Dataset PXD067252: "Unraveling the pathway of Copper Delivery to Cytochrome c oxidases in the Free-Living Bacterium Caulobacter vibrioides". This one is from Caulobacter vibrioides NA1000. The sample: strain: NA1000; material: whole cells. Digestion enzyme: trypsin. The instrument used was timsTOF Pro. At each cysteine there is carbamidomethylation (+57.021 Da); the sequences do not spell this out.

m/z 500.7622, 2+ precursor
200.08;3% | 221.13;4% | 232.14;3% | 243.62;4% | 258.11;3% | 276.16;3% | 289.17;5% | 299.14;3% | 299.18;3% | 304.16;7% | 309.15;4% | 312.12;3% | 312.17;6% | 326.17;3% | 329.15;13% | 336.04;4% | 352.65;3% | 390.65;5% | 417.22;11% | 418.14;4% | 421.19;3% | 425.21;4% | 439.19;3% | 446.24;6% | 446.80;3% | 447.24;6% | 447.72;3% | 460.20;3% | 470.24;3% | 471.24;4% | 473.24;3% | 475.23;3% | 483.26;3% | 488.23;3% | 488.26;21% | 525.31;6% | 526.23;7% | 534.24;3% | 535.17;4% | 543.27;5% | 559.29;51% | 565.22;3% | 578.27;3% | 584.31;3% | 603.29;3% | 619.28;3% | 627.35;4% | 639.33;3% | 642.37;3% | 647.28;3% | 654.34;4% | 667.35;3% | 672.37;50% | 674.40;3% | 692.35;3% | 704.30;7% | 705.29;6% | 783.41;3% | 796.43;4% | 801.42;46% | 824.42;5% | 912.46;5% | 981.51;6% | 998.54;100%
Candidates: {"AQEIAAQNR": 0.99}
PTMs: none | Formula: C40H69N15O15 | Calculated mass: 999.5098 Da | Matched intensity: 43% | Bond coverage: 6 of 8 | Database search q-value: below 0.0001 | Source protein: Methylcrotonyl-CoA carboxylase carboxyl transferase subunit (CCNA_02252, A0A0H3CBL1) | Protein positions: 128-136 | Organism: Caulobacter vibrioides | Neutral mass: 999.510 Da | Order not shown by the fragments: A1-Q2, N8-R9
Fragment matches: 289.17 y2, 417.22 y3, 488.26 y4, 559.29 y5, 672.37 y6, 801.42 y7, 329.15 b3, 584.31 b6, 783.41 y7-18, 912.46 y8-17, 312.12 b3-17, 425.21 b4-17, 258.11 QE internal